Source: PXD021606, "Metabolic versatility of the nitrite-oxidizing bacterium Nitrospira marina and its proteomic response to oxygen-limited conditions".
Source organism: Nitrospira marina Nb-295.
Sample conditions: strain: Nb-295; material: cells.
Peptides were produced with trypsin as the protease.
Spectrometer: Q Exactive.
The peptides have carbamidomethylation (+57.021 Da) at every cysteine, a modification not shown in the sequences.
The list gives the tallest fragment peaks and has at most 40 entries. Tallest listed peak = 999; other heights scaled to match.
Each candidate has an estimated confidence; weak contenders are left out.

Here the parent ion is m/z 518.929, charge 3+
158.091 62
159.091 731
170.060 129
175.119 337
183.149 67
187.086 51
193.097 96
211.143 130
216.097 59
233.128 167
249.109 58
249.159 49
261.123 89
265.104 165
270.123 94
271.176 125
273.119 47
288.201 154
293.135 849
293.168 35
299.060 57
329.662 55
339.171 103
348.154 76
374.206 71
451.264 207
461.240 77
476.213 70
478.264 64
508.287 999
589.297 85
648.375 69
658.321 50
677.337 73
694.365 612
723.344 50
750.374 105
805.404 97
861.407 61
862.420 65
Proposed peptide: LPYSQSGQWGYLR - 99%
Monoisotopic mass: 1553.7627 Da; Matched intensity: 71%; Protein match: Plastocyanin-like domain-containing protein (NITMOv2_3660, A0A0K2GHG0); Residues: 1566-1578; Measured neutral mass: 1553.765 Da; Stretches of unproven order: L1-P2, S6-Q8
Fragment ions: 175.119 = y1; 288.201 = y2; 451.264 = y3; 508.287 = y4; 694.365 = y5; 211.143 = b2; 374.206 = b3; 461.240 = b4; 589.297 = b5; 861.407 = b8; 158.091 = y1-17; 271.176 = y2-17; 677.337 = y5-17; 339.171 = y5-17^2+; 805.404 = y6-17; 862.420 = y7-17; 658.321 = b6-18; 183.149 = a2; 216.097 = int SQ; 233.128 = int PY-28; 261.123 = int PY; 273.119 = int QSG; 348.154 = int PYS; 476.213 = int PYSQ; 159.091 = imm. W